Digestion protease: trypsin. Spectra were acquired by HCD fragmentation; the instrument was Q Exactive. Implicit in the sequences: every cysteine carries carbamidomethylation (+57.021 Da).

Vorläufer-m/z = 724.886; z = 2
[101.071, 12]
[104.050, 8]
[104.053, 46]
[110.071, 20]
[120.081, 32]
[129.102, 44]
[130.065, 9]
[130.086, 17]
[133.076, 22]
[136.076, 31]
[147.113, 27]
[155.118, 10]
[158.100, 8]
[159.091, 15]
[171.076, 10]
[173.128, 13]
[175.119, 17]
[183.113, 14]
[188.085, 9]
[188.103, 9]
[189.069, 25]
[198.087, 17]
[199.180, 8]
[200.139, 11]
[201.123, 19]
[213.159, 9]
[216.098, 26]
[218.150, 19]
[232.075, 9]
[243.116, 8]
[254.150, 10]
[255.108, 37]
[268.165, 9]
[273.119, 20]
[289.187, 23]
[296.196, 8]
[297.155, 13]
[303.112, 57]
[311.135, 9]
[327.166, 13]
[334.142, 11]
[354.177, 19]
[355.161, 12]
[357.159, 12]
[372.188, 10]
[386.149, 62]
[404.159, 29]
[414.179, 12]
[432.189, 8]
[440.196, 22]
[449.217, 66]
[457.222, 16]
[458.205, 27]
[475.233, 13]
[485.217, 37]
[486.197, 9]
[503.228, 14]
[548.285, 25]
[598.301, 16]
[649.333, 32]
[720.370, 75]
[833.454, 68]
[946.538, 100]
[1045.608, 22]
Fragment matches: 147.11 (y1), 218.15 (y2), 289.19 (y3), 449.22 (y4), 548.29 (y5), 649.33 (y6), 720.37 (y7), 833.45 (y8), 946.54 (y9), 1045.61 (y10), 189.07 (b2), 303.11 (b3), 404.16 (b4), 503.23 (b5), 129.10 (y1-H2O), 130.09 (y1-NH3), 200.14 (y2-H2O), 201.12 (y2-NH3), 432.19 (y4-NH3), 386.15 (b4-H2O), 485.22 (b5-H2O), 486.20 (b5-NH3), 598.30 (b6-H2O), 475.23 (a5), 188.10 (internal-NT-CO), 198.09 (internal-NT-H2O), 213.16 (internal-VL), 216.10 (internal-NT), 232.08 (internal-CA), 255.11 (internal-GNT-H2O), 273.12 (internal-GNT), 372.19 (internal-GNTV), 104.05 (immonium M)
Possible sequences:
  MGNTVLLATVCAAK | 99%
PTMs: only the fixed ones; Share of listed intensity explained: 69%; Bond coverage: 12 of 13; Order not shown by the fragments: M1-G2